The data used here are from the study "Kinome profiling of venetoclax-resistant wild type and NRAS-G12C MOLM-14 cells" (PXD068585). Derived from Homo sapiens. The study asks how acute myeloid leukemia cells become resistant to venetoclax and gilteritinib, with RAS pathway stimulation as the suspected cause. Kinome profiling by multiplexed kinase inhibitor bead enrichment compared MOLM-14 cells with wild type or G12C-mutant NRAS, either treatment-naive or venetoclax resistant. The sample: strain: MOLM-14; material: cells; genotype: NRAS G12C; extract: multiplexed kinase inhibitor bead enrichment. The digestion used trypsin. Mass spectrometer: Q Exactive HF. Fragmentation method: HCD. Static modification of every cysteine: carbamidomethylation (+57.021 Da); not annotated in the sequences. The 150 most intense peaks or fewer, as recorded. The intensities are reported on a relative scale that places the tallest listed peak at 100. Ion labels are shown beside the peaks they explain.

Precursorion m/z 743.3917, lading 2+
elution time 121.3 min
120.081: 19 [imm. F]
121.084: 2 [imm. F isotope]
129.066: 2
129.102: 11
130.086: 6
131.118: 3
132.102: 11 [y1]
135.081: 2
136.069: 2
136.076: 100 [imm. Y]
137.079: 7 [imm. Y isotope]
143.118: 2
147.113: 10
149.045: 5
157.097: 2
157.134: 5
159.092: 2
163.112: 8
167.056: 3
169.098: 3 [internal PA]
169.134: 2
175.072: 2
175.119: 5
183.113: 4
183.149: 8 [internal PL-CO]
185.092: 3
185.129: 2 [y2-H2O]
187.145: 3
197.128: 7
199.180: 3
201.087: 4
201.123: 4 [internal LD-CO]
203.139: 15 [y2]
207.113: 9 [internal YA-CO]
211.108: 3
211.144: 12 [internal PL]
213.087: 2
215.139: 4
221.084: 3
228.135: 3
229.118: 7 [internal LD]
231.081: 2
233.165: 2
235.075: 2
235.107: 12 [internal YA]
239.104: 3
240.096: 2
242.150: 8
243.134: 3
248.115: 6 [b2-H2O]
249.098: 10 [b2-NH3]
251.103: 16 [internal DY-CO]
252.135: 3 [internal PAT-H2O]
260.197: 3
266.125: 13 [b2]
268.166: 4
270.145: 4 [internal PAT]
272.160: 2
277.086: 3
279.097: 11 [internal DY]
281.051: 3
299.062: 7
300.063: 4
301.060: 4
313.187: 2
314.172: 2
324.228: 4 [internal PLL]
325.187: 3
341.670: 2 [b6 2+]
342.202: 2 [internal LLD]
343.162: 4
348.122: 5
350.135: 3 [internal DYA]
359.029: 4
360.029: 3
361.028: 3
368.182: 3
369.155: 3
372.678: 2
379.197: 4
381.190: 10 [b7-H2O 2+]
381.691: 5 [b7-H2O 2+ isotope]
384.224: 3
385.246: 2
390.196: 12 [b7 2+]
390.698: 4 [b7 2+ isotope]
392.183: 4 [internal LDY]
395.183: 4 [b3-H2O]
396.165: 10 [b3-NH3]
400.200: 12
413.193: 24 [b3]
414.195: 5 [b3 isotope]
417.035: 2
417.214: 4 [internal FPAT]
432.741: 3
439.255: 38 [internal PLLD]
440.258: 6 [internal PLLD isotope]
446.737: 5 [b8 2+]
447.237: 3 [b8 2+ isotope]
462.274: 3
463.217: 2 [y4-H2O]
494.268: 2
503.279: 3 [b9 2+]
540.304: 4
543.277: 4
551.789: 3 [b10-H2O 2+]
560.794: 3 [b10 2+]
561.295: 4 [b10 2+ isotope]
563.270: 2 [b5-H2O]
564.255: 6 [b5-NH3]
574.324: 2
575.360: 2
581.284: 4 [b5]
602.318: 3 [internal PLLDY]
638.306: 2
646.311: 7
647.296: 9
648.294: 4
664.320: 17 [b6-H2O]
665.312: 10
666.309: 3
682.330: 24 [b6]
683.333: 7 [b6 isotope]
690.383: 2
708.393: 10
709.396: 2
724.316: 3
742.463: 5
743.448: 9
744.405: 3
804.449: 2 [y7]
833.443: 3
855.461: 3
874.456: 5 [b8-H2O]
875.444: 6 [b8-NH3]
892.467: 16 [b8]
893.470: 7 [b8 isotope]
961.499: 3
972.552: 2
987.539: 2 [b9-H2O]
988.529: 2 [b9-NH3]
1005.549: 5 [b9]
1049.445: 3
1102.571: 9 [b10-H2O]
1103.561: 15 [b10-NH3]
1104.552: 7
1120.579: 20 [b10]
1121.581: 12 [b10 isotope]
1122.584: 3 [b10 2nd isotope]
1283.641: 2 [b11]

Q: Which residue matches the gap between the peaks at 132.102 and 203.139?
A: Peak-to-peak difference 71.037; matches alanine (A), residue mass 71.037.

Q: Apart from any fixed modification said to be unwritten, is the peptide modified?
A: Nope.

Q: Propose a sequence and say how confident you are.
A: QHFPATPLLDYAL
Certainty: secure

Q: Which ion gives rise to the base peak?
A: The ion observed at m/z 136.076 is imm. Y. It represents the immonium ion of tyrosine.

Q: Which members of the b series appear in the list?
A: b2, b3, b5, b6, b7, b8, b9, b10 and b11.

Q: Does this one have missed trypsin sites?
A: No.

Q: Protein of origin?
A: ATP-citrate synthase (ACLY, P53396), residues 996 to 1008.